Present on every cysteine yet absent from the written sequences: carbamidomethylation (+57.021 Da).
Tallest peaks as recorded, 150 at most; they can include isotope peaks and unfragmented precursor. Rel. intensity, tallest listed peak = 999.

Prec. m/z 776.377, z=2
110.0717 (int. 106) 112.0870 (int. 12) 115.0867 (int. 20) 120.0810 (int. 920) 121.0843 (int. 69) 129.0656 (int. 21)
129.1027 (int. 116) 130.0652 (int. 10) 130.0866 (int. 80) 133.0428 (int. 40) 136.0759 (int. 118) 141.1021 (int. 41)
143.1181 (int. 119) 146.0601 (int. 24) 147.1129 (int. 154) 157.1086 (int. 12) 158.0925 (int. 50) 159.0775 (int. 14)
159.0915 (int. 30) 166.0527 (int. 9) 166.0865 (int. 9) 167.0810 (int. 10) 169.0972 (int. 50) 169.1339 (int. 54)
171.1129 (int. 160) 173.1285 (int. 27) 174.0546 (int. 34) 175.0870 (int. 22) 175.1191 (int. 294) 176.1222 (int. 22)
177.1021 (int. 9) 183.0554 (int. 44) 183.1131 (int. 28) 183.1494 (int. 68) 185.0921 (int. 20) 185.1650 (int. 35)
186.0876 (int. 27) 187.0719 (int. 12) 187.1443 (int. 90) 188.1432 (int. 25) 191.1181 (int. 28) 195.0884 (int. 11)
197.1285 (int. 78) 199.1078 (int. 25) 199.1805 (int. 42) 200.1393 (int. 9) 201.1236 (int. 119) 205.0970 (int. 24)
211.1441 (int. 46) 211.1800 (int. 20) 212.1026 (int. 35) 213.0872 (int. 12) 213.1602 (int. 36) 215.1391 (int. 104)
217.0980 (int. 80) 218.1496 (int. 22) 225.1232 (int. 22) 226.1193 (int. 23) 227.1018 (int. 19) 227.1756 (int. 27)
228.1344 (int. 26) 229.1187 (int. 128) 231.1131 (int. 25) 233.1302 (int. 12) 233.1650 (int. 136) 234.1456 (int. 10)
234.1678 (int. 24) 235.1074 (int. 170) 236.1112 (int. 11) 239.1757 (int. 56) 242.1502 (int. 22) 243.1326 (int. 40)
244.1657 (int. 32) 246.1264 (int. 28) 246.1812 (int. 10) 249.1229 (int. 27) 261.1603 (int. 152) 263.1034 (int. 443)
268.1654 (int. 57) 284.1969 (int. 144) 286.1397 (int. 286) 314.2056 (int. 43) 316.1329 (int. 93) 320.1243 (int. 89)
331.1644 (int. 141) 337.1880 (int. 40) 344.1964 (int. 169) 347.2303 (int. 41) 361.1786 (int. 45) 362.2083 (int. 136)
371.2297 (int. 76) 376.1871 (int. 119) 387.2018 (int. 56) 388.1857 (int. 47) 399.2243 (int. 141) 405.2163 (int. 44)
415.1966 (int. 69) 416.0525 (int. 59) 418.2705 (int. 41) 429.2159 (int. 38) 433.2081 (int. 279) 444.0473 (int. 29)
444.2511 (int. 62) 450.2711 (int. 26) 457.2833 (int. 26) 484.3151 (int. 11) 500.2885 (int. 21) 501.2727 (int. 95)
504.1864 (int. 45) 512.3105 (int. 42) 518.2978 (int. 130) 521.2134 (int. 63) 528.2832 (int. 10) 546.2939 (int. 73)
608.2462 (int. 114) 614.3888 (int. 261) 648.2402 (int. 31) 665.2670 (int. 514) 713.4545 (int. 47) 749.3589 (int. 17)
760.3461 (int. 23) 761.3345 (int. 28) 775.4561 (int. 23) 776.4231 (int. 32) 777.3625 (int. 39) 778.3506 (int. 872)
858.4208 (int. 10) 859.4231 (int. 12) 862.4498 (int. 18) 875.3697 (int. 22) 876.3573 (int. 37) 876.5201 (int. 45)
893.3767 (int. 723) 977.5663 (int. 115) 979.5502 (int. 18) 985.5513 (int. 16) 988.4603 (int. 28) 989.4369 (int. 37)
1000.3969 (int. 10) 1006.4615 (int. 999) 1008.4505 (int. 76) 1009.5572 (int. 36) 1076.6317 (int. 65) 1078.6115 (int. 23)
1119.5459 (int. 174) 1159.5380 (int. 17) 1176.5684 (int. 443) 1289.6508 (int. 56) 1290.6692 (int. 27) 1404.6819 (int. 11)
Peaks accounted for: 112.0870 R-NH3 immonium, 120.0810 F immonium, 121.0843 F immonium iso1, 133.0428 C(cam) immonium, 143.1181 internal LG-CO, 157.1086 y1-H2O, 158.0925 y1-NH3, 159.0775 internal GE-CO, 171.1129 internal LG, 175.1191 y1, 176.1222 y1 iso1, 187.0719 internal GE, 199.1805 internal IL-CO, 201.1236 internal DL-CO, 227.1756 internal IL, 229.1187 internal DL, 235.1074 a2, 236.1112 a2 iso1, 263.1034 b2, 284.1969 internal LGI, 286.1397 internal DLG, 361.1786 y3, 376.1871 b3, 399.2243 internal DLGI, 405.2163 a4, 415.1966 b4-H2O, 433.2081 b4, 504.1864 y4-NH3, 518.2978 a5, 521.2134 y4, 528.2832 b5-H2O, 546.2939 b5, 608.2462 y5, 648.2402 y6-NH3, 665.2670 y6, 760.3461 y7-H2O, 778.3506 y7, 875.3697 y8-H2O, 876.3573 y8-NH3, 893.3767 y8, 988.4603 y9-H2O, 989.4369 y9-NH3, 1006.4615 y9, 1119.5459 y10, 1159.5380 y11-NH3, 1176.5684 y11, 1289.6508 y12, 1404.6819 y13
Matches:
1. FDLGILDLGSCGER (confidence 0.99)
Elemental formula: C66H106N18O23S | Share of listed intensity explained: 63% | Cleavages seen: 12 of 13 | Measured neutral mass: 1550.739 Da

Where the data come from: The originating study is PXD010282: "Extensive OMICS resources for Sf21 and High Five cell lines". Species in the dataset: Spodoptera frugiperda and Trichoplusia ni. Conditions of this sample: strain: Sf21; material: cells; extract: tryptic peptides, high pH reversed-phase prefractionated; method: MaxQuant Andromeda peak list, HCD FTMS. The proteins were cleaved with trypsin. Fragment m/z values are singly charged equivalents where a charge could be assigned, and as recorded otherwise.